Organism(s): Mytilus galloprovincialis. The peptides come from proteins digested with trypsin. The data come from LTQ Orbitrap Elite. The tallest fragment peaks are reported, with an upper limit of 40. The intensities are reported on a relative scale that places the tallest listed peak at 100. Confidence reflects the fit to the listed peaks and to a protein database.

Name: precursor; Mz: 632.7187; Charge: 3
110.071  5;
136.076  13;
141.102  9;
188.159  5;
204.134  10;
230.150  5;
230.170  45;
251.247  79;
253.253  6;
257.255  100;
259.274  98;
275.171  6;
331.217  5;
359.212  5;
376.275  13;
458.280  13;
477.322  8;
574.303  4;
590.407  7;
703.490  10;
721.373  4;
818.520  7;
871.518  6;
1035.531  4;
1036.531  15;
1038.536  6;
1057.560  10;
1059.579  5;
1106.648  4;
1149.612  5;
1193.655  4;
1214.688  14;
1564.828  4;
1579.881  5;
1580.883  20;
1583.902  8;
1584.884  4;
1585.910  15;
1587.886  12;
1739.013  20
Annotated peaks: [(376.28, "y1"), (477.32, "y2"), (590.41, "y3"), (703.49, "y4"), (818.52, "y5"), (359.21, "b1"), (574.30, "b3"), (721.37, "b4"), (1193.66, "b6"), (331.22, "a1"), (230.17, "tag ion")]
Candidates:
#1 [+229.1629]-ESQFK[+229.1629]DIITK[+229.1629] [probable]
Modified residues: a TMT 6/10/11-plex tag on the N-terminus, a TMT 6/10/11-plex tag on K5 and a TMT 6/10/11-plex tag on K10; Molecular formula: C78[13C]12H149N16[15N]3O24; Monoisotopic mass: 1895.1336 Da; Intensity explained: 18%; Bonds covered: 8 of 9; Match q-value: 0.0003; From protein: Clathrin heavy chain (MGAL_10B026917, A0A8B6GYC9); Position in protein: 1394-1403; Taxon: Mytilus galloprovincialis; Residues the ladder does not order: S2-Q3